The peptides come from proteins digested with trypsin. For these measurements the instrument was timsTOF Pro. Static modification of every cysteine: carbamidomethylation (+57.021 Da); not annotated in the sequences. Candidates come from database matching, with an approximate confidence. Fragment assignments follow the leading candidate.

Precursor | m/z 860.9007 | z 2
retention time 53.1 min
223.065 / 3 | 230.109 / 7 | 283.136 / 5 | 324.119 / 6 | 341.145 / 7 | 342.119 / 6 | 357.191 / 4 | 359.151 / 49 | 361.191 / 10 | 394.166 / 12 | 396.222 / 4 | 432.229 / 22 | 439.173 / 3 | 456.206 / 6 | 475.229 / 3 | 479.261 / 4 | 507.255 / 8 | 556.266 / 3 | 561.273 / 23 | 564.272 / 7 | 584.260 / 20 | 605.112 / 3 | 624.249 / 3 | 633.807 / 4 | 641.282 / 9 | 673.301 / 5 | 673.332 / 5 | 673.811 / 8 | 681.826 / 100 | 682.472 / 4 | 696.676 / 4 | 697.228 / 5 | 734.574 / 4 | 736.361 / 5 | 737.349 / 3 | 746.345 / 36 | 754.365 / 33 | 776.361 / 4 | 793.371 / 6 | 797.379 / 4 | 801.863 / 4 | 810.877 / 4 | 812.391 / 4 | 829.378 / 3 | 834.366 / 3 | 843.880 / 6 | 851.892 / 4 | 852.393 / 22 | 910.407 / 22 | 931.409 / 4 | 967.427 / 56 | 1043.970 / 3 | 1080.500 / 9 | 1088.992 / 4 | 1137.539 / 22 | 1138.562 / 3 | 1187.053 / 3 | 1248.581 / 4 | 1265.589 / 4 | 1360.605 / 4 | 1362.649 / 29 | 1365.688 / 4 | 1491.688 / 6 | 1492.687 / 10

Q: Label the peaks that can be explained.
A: 681.826 -> y11++; 967.427 -> y7; 359.151 -> b3; 746.345 -> y12++; 754.365 -> b7; 1362.649 -> y11; 561.273 -> y4; 910.407 -> y6; 432.229 -> y3; 852.393 -> precursor-NH3++; 1137.539 -> y9; 584.260 -> b5; 1492.687 -> y12 isotope; 361.191 -> y2; 1080.500 -> y8; 641.282 -> b6; 341.145 -> b3-H2O; 230.109 -> b2; 1491.688 -> y12; 456.206 -> b4; 793.371 -> b8-H2O; 342.119 -> b3-NH3; 736.361 -> b7-H2O; 673.301 -> y11-NH3++; 283.136 -> int PQG; 1248.581 -> y10-NH3; 851.892 -> precursor-H2O++; 396.222 -> int PQGL; 801.863 -> y13-NH3++; 1360.605 -> b12; 1265.589 -> y10; 737.349 -> b7-NH3; 624.249 -> b6-NH3; 556.266 -> a5; 439.173 -> b4-NH3

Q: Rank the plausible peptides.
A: TQEPQGLGYWEAWR
Confidence: almost certain
Could also be: none

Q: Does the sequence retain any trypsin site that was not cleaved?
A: No missed cleavages.

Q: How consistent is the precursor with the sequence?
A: Since the calculated m/z is 860.9075, the error works out to -7.9 ppm.

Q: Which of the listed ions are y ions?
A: y2, y3, y4, y6, y7, y8, y9, y10, y11 and y12.

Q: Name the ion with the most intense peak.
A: The ion at m/z 681.826 is y11++, corresponding to the last 11 residues (PQGLGYWEAWR), charge 2+.